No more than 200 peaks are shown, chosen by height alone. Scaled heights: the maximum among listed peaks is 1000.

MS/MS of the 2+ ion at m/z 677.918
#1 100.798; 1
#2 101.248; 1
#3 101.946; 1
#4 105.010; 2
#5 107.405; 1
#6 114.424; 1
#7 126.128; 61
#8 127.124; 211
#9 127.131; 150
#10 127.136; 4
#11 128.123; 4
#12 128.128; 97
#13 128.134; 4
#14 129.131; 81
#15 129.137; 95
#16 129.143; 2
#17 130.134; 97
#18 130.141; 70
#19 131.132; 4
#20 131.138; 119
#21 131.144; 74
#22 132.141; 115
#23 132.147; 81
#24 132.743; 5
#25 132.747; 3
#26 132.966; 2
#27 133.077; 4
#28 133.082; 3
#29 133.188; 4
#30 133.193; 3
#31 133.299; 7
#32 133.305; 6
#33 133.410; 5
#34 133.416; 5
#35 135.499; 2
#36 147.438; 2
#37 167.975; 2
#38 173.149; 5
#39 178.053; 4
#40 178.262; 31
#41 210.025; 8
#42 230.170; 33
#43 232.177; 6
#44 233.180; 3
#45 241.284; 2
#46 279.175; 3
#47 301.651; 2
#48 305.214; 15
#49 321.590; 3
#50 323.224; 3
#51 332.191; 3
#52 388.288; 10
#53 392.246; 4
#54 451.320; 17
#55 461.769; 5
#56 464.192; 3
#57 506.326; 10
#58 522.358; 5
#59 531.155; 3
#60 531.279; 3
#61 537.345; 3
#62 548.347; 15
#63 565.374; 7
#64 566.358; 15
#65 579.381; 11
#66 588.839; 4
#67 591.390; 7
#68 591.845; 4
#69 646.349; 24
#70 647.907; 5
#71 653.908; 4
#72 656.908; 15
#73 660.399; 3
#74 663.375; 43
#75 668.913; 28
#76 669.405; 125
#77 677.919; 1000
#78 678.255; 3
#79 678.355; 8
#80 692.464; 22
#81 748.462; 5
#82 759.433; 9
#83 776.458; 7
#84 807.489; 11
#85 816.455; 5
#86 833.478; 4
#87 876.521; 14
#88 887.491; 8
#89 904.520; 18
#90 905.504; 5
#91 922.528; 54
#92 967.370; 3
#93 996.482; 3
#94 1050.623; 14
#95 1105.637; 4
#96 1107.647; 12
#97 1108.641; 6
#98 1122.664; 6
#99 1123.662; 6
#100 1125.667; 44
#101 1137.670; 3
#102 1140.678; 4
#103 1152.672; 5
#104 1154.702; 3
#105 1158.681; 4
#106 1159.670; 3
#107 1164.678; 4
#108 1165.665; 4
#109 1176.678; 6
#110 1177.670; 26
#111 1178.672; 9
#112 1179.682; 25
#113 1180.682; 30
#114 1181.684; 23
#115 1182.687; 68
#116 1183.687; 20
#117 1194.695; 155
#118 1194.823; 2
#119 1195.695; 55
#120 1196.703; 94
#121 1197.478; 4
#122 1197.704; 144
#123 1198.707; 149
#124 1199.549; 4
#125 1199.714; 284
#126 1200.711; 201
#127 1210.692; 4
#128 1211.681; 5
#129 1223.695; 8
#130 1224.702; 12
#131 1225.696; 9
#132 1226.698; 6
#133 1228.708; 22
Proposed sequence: [TMTpro]-SRDIGAK[TMTpro]
Reliability: almost certain, 99%
Elemental formula: C46[13C]14H105N13[15N]4O17
Theoretical neutral mass: 1353.8225 Da
Intensity explained: 59%
Bonds covered: 6 of 6
Fragment ions:
677.919,precursor(2+)
127.124,reporter
127.131,reporter
669.405,precursor-NH3(2+)
131.138,reporter
132.141,reporter
130.134,reporter
128.128,reporter
129.137,reporter
129.131,reporter
132.147,reporter
131.144,reporter
130.141,reporter
126.128,reporter
663.375,b3
668.913,precursor-H2O(2+)
646.349,b3-NH3
692.464,y4
904.520,b6
451.320,y1
305.214,tag ion
548.347,b2
876.521,a6
807.489,y5
579.381,y3
759.433,b4-NH3
887.491,b6-NH3
776.458,b4
522.358,y2
748.462,a4
816.455,b5-NH3
127.136,reporter
392.246,b1
128.134,reporter
131.132,reporter
128.123,reporter
833.478,b5
129.143,reporter

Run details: Origin (species): Mus musculus. Sample conditions: material: heart. The sample was digested using trypsin. The spectra come from Orbitrap Fusion Lumos, and fragmentation was by HCD.